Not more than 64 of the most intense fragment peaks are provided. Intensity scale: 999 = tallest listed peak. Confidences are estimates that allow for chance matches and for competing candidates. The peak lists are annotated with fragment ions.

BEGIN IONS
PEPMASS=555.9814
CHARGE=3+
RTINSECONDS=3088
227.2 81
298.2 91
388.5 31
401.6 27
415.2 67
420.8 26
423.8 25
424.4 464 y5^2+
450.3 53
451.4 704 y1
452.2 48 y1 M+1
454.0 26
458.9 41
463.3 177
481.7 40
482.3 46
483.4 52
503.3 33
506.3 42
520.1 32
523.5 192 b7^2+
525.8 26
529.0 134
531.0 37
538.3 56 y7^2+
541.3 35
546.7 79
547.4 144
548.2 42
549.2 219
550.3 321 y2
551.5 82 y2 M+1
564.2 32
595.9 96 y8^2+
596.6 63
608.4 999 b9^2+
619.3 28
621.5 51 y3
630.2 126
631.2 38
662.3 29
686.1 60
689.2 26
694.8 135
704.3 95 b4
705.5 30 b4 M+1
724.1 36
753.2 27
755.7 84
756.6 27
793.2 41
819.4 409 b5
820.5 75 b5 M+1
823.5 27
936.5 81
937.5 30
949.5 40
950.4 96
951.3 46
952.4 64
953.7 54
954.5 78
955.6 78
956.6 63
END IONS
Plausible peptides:
1. [TMTpro]-GNDIDPEAVK[TMTpro] (firm, 99%)
Mods: a TMTpro tag on the N-terminus and a TMTpro tag on K10; Monoisotopic mass: 1664.9230 Da; Error: -0.4 ppm; Bonds covered: 7 of 9; Species: Homo sapiens; Observed mass: 1664.922 Da

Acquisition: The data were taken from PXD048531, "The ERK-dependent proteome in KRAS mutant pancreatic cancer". This sample is of Homo sapiens origin. Recorded for this sample: material: cultured cells; health: pancreatic ductal adenocarcinoma (KRAS mutant); extract: total peptides (global proteome); multiplexed conditions: SCH772984 1 uM vs vehicle (DMSO), 1 h and 24 h; fraction: 8. Proteolysis: trypsin. The fragmentation method was CID, and the measurements were made on Orbitrap Fusion Lumos. MS2 resolution: low (0.5 m/z tolerance).